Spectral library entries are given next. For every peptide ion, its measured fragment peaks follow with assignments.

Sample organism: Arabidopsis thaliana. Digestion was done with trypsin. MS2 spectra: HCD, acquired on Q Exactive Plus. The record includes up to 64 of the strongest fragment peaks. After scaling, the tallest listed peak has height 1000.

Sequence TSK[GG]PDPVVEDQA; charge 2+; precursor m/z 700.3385
MZ=101.07|INT=208 Imm-Q
MZ=102.06|INT=79 Imm-E
MZ=129.07|INT=66
MZ=133.06|INT=124
MZ=161.09|INT=74 a2
MZ=169.13|INT=78 internal-PV-CO
MZ=189.09|INT=84 b2
MZ=197.13|INT=88 internal-PV
MZ=200.10|INT=363 y2-H2O
MZ=201.09|INT=519 y2-NH3
MZ=213.09|INT=108 internal-PD
MZ=216.10|INT=64 internal-DQ-CO
MZ=218.11|INT=404 y2
MZ=227.07|INT=268 internal-ED-H2O
MZ=229.12|INT=200 internal-VE
MZ=244.09|INT=626 internal-DQ
MZ=245.08|INT=89 internal-ED
MZ=256.09|INT=112
MZ=262.10|INT=85
MZ=296.20|INT=96 internal-PVV
MZ=316.11|INT=363 y3-NH3
MZ=333.14|INT=253 y3
MZ=344.14|INT=166 internal-VED
MZ=355.12|INT=327 internal-EDQ-H2O
MZ=361.17|INT=63
MZ=373.13|INT=169 internal-EDQ
MZ=395.20|INT=66
MZ=406.22|INT=137
MZ=409.14|INT=96
MZ=409.21|INT=238 internal-PDPV
MZ=413.21|INT=476 b3-H2O
MZ=420.22|INT=123 b7++
MZ=425.24|INT=95 internal-PVVE
MZ=427.15|INT=125
MZ=431.22|INT=1000 b3
MZ=455.22|INT=115 internal-K[GG]PD
MZ=462.18|INT=124 y4
MZ=469.75|INT=133 b8++
MZ=472.21|INT=86 internal-VEDQ
MZ=508.28|INT=262 internal-PDPVV
MZ=540.26|INT=141 internal-PVVED
MZ=561.26|INT=132 y5
MZ=591.79|INT=65 b10++
MZ=637.32|INT=128 internal-PDPVVE
MZ=643.31|INT=200 b5
MZ=651.34|INT=133
MZ=672.42|INT=262
MZ=740.35|INT=91 b6
MZ=750.41|INT=161
MZ=752.35|INT=301
MZ=757.37|INT=215 y7
MZ=821.41|INT=130 b7-H2O
MZ=839.42|INT=766 b7
MZ=879.45|INT=92
MZ=880.41|INT=134
MZ=920.48|INT=189 b8-H2O
MZ=938.49|INT=625 b8
MZ=952.43|INT=85 y9-NH3
MZ=969.45|INT=261 y9
MZ=994.48|INT=67
MZ=1049.52|INT=80 b9-H2O
MZ=1067.54|INT=225 b9
MZ=1068.53|INT=92
MZ=1182.56|INT=130 b10
Certainty: near certain, 99%

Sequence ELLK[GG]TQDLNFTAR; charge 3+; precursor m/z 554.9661
MZ=101.07|INT=215 Imm-Q
MZ=102.06|INT=153 a1
MZ=110.07|INT=144
MZ=115.05|INT=71
MZ=119.08|INT=91
MZ=120.08|INT=585 Imm-F
MZ=129.10|INT=295
MZ=130.06|INT=54
MZ=130.09|INT=89
MZ=136.08|INT=374
MZ=141.07|INT=64
MZ=141.10|INT=117
MZ=143.12|INT=75
MZ=147.11|INT=174
MZ=159.09|INT=59
MZ=173.13|INT=191
MZ=175.12|INT=290 y1
MZ=187.14|INT=239
MZ=197.13|INT=295
MZ=199.18|INT=70
MZ=200.14|INT=72 internal-LN-CO
MZ=201.12|INT=153
MZ=215.14|INT=870 a2
MZ=219.11|INT=55
MZ=225.12|INT=87 b2-H2O
MZ=228.13|INT=88 internal-LN
MZ=230.11|INT=169 internal-TQ
MZ=234.12|INT=59
MZ=243.13|INT=273 b2
MZ=244.09|INT=82 internal-QD
MZ=246.16|INT=188 y2
MZ=271.14|INT=237
MZ=287.63|INT=54
MZ=330.18|INT=57 y3-NH3
MZ=338.21|INT=83 b3-H2O
MZ=344.19|INT=86 internal-K[GG]T
MZ=345.14|INT=187 internal-TQD
MZ=347.20|INT=381 y3
MZ=356.23|INT=170 internal-LK[GG]
MZ=473.74|INT=55 y8-H2O++
MZ=494.27|INT=643 y4
MZ=580.34|INT=224 b4-H2O
MZ=587.27|INT=116 internal-K[GG]TQD
MZ=591.29|INT=179 y5-NH3
MZ=608.31|INT=1000 y5
MZ=610.31|INT=62
MZ=619.28|INT=140
MZ=645.83|INT=66 y10-NH3++
MZ=654.34|INT=161 y10++
MZ=682.37|INT=64
MZ=683.35|INT=69
MZ=700.36|INT=120 b11-H2O++
MZ=704.37|INT=75 y6-NH3
MZ=710.89|INT=85 y11++
MZ=721.40|INT=222 y6
MZ=765.43|INT=58
MZ=819.39|INT=91 y7-NH3
MZ=836.42|INT=397 y7
MZ=906.47|INT=53
MZ=909.54|INT=54
MZ=924.48|INT=184 b7-H2O
MZ=947.45|INT=53 y8-NH3
MZ=964.48|INT=128 y8
MZ=1065.53|INT=260 y9
Certainty: near certain, 99%